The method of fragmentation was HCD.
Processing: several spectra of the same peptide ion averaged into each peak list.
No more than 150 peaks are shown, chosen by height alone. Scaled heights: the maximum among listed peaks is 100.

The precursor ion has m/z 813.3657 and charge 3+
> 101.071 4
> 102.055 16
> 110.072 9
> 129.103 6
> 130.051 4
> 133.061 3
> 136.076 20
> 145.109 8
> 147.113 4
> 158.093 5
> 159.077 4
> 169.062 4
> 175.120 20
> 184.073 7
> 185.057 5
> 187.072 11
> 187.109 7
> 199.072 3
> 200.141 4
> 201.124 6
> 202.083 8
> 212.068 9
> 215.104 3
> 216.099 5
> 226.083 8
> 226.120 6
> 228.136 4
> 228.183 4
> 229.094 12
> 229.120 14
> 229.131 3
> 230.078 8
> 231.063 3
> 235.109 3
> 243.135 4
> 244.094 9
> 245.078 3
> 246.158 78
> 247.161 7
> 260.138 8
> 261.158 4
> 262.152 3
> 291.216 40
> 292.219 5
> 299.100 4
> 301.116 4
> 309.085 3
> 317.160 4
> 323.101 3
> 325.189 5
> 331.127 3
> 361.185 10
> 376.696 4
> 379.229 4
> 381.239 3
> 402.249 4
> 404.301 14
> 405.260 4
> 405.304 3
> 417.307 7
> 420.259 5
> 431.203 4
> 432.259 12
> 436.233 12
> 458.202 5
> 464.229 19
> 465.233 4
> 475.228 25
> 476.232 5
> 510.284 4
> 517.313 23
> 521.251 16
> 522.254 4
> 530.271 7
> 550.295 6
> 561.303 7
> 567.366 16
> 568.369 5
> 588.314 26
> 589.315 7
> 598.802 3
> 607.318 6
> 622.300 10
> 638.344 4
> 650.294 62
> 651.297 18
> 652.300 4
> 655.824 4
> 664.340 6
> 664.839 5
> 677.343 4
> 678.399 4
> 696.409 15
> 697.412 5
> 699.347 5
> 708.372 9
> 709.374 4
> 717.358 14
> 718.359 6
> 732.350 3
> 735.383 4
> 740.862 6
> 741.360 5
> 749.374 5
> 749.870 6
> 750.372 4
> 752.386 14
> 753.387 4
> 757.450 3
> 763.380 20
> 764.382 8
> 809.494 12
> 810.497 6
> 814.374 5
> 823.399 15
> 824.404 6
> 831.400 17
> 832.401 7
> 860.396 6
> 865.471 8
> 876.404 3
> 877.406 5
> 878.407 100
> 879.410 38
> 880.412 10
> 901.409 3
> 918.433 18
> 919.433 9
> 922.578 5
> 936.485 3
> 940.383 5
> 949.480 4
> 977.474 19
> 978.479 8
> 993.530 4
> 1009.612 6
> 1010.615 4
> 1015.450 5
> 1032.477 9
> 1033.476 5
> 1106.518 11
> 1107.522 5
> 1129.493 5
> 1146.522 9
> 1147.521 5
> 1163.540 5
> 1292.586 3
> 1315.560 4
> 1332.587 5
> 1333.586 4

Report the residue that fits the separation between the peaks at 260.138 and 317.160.
Between the peaks lies a gap of 57.022, matching glycine (G), for which the residue mass is 57.021.

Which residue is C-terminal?
R, arginine.

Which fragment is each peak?
175.120 y1+
246.158 y2+
361.185 y3+
475.228 y4+
588.314 y5+
717.358 y6+
831.400 y7+
918.433 y8+
1032.477 y9+
1146.522 y10+
1332.587 y12+
260.138 b1+
317.160 b2+
464.229 b3+
521.251 b4+
650.294 b5+
763.380 b6+
878.407 b7+
977.474 b8+
1106.518 b9+
1163.540 b10+
1292.586 b11+
158.093 y1-NH3+
229.131 y2-NH3+
458.202 y4-NH3+
699.347 y6-H2O+
901.409 y8-NH3+
1015.450 y9-NH3+
1129.493 y10-NH3+
1315.560 y12-NH3+
860.396 b7-H2O+
436.233 a3+
622.300 a5+
735.383 a6+
949.480 a8+
159.077 GE-CO internal
169.062 GE-H2O internal
184.073 NS-H2O internal
187.072 GE internal
187.109 DV-CO internal
200.141 IN-CO internal
201.124 LD-CO internal
202.083 NS internal
215.104 DV internal
216.099 EN-CO internal
226.083 EN-H2O internal
228.136 IN internal
229.094 NN internal
229.120 LD internal
230.078 ND internal
243.135 EL internal
244.094 EN internal
301.116 GEN internal
331.127 SNE internal
102.055 imm. E
145.109 whole tag
247.161 y2+ 13C
465.233 b3+ 13C
476.232 y4+ 13C
522.254 b4+ 13C
589.315 y5+ 13C
651.297 b5+ 13C
652.300 b5+ 13C2
718.359 y6+ 13C
764.382 b6+ 13C
832.401 y7+ 13C
879.410 b7+ 13C
880.412 b7+ 13C2
919.433 y8+ 13C
978.479 b8+ 13C
1033.476 y9+ 13C
1107.522 b9+ 13C
1147.521 y10+ 13C
1333.586 y12+ 13C

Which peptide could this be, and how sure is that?
- (+144.10)-DGFGELDVEGENNSNEINDAR: confident

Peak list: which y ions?
y1, y2, y3, y4, y5, y6, y7, y8, y9, y10 and y12.

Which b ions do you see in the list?
b1, b2, b3, b4, b5, b6, b7, b8, b9, b10 and b11.